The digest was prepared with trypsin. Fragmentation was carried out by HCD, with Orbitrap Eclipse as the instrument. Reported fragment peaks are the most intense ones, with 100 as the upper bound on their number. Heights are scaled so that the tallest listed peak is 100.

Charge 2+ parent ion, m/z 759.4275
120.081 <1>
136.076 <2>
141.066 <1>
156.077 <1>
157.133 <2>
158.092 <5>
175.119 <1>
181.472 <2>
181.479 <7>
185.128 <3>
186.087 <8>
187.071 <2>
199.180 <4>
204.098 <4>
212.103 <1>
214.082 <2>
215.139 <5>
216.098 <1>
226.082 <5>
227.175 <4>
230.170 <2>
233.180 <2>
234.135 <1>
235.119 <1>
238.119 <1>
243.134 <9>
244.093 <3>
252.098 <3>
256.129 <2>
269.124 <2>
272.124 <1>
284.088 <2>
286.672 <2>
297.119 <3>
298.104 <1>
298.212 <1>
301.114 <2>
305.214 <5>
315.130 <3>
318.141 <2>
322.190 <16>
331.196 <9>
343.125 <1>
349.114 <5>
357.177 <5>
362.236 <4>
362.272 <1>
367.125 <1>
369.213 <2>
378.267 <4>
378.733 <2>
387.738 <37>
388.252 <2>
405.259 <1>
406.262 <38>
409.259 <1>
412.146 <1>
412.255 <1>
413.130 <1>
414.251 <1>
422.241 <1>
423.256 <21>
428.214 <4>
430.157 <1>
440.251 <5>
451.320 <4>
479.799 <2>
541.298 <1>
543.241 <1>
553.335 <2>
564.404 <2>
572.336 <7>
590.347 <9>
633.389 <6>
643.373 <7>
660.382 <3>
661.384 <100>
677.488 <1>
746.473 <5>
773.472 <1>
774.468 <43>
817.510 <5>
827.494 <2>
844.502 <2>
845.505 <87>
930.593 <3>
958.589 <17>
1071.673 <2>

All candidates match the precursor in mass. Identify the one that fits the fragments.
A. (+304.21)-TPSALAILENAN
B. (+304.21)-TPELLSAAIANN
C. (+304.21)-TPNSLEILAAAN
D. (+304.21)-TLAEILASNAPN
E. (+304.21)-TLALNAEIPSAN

(+304.21)-TPSALAILENAN (A). Count of matched b and y ions: 9 for A, 2 for B, 3 for C, 1 for D and 3 for E.

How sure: firm, 99%
Fragment assignments: 157.133 internal AL-CO, 185.128 internal AL, 186.087 y2-H2O, 187.071 y2-NH3, 199.180 internal IL-CO, 204.098 y2, 215.139 internal LE-CO, 216.098 internal EN-CO, 226.082 internal EN-H2O, 227.175 internal IL, 238.119 internal PSA-H2O, 243.134 internal LE, 244.093 internal EN, 256.129 internal PSA, 297.119 internal ENA-H2O, 298.212 internal LAI, 301.114 y3-NH3, 305.214 cleaved tag, 315.130 internal ENA, 318.141 y3, 357.177 internal LEN, 369.213 internal PSAL, 378.267 a1, 406.262 b1, 428.214 internal LENA, 430.157 y4-NH3, 440.251 internal PSALA, 543.241 y5-NH3, 553.335 internal PSALAI, 572.336 b3-H2O, 590.347 b3, 633.389 a4, 643.373 b4-H2O, 661.384 b4, 746.473 a5, 774.468 b5, 817.510 a6, 827.494 b6-H2O, 845.505 b6, 930.593 a7, 958.589 b7, 1071.673 b8